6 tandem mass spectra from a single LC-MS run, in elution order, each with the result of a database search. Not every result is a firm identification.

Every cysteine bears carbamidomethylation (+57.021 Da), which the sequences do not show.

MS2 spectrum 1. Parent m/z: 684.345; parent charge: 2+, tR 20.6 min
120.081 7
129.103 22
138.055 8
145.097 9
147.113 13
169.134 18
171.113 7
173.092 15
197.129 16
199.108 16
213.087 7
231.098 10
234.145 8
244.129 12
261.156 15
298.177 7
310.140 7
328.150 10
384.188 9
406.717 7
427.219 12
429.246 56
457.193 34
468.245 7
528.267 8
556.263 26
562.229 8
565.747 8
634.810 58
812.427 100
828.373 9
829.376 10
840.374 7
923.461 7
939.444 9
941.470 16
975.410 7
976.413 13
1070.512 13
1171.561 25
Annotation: 147.113 is y1 +K; 261.156 is y2 +N; 429.246 is y4 +PA; 812.427 is y8; 406.717 is y8++; 941.470 is y9 +E; 1070.512 is y10 +E; 1171.561 is y11 +T; 634.810 is y12++ +P; 197.129 is b2 +VP; 298.177 is b3 +T; 427.219 is b4 +E; 556.263 is b5 +E; 939.444 is b9; 129.103 is y1-H2O; 244.129 is y2-NH3; 923.461 is y9-H2O; 169.134 is a2; 528.267 is a5; 171.113 is internal PT-CO; 199.108 is internal PT; 213.087 is internal TE-H2O; 231.098 is internal TE; 310.140 is internal PTE-H2O; 328.150 is internal PTE; 384.188 is internal PGTQ; 457.193 is internal PTEE
Candidate peptides:
1. VPTEEPGTQPANK [99%]
Share of listed intensity explained: 82%; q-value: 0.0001; Taxon: Mus musculus

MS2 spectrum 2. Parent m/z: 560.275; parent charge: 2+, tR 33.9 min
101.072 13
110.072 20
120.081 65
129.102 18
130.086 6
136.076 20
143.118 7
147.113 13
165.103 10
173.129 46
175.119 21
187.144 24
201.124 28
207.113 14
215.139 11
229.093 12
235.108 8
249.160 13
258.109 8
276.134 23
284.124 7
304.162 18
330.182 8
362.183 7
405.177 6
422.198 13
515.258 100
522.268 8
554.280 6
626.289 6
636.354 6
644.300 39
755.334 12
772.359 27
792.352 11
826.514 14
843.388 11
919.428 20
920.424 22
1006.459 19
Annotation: 175.119 is y1 +R; 304.162 is y2 +E; 515.258 is y5 +PGG; 644.300 is y6 +E; 772.359 is y7 +Q; 919.428 is y8 +F; 1006.459 is y9 +S; 201.124 is b2 +LS; 626.289 is y6-H2O; 755.334 is y7-NH3; 330.182 is b3-H2O; 173.129 is a2; 207.113 is internal SF-CO; 235.108 is internal SF; 258.109 is internal QE; 276.134 is internal FQ; 284.124 is internal EPG; 405.177 is internal FQE; 101.072 is imm Q; 120.081 is imm F; 920.424 is y8 isotope
Candidate peptides:
1. LSFQEPGGER [98%]
Share of listed intensity explained: 69%; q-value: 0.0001

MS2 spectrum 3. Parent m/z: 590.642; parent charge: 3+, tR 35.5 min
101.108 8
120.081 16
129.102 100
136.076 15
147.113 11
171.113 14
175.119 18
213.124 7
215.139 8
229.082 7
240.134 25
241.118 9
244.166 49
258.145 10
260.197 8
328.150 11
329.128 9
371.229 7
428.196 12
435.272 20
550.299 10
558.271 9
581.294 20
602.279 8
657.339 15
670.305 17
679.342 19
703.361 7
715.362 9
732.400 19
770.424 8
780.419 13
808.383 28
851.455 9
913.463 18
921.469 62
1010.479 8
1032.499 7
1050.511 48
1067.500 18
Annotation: 147.113 is y1 +K; 244.166 is y2 +P; 602.279 is y5 +QDD; 715.362 is y6 +I; 913.463 is y8 +PT; 558.271 is b5; 657.339 is b6 +V; 770.424 is b7 +L; 129.102 is y1-H2O; 213.124 is b2-NH3; 101.108 is a1
Candidate peptides:
1. KTPCAVLSPTIQDDPK [99%]
Share of listed intensity explained: 34%; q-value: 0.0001; Taxon: Mus musculus
Looks chimeric with: KELEEDFIR, charge 2, m/z 589.81; its peaks: 175.119 is y1; 258.145 is b2; 371.229 is b3; 435.272 is y3; 550.299 is y4; 679.342 is y5; 808.383 is y6; 921.469 is y7; 1050.511 is y8

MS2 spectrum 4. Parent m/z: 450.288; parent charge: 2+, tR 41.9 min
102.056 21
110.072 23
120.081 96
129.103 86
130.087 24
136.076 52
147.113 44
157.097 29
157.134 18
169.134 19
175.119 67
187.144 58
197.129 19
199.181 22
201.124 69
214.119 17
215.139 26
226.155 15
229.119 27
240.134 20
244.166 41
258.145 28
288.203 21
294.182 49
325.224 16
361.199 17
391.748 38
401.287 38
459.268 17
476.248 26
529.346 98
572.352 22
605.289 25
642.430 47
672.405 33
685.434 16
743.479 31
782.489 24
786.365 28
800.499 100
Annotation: 175.119 is y1 +R; 288.203 is y2 +L; 401.287 is y3 +I; 529.346 is y4 +Q; 642.430 is y5 +L; 743.479 is y6 +T; 800.499 is y7 +G; 157.097 is b2 +VG; 258.145 is b3 +T; 782.489 is y7-H2O; 391.748 is y7-H2O++; 240.134 is b3-H2O; 129.103 is a2; 187.144 is internal TL-CO; 197.129 is internal TL-H2O; 215.139 is internal TL
Candidate peptides:
1. VGTLQILR [99%]
Share of listed intensity explained: 50%; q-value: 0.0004; Taxon: Mus musculus

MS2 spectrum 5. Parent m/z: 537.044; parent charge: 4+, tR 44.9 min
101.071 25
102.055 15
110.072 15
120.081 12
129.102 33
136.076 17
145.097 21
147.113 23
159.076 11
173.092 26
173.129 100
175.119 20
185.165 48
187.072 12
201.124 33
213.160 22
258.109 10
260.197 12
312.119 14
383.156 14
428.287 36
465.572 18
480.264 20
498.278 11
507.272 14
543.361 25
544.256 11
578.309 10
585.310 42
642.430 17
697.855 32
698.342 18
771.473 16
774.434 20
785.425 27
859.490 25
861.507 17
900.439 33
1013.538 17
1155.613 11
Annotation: 147.113 is y1 +K; 260.197 is y2 +L; 428.287 is y4 +PA; 544.256 is b5; 129.102 is y1-H2O; 101.071 is imm Q; 110.072 is imm H
Candidate peptides:
1. CKPSAPQTLHQILQDPALK [60%]
2. another sequence or form [40%]

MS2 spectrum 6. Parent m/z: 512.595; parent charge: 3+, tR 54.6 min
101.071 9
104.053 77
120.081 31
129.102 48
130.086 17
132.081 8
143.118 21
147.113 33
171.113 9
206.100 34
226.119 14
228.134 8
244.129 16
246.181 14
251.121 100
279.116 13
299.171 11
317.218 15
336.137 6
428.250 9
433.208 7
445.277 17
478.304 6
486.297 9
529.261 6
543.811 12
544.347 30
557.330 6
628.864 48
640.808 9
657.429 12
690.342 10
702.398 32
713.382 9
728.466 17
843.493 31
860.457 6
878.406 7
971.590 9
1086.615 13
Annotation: no assignments
Candidate peptides: unknown
Some peaks fit a peptide that may have been co-isolated: MFGIDKDAIVQAVK, charge 3, m/z 512.28; its peaks: 147.113 is y1; 246.181 is y2; 279.116 is b2; 317.218 is y3; 336.137 is b3; 445.277 is y4; 544.347 is y5; 657.429 is y6; 728.466 is y7; 843.493 is y8; 878.406 is b8; 971.590 is y9; 1086.615 is y10

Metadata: Organism of origin: Mus musculus. Conditions of this sample: strain: T. gondii ME49 expressing GFP and luciferase; material: bone marrow-derived dendritic cells; treatment: Toxoplasma gondii infection; time: 2 h post-infection. Proteins were subjected to digestion with trypsin. The fragmentation method was HCD, and the measurements were made on Q Exactive HF.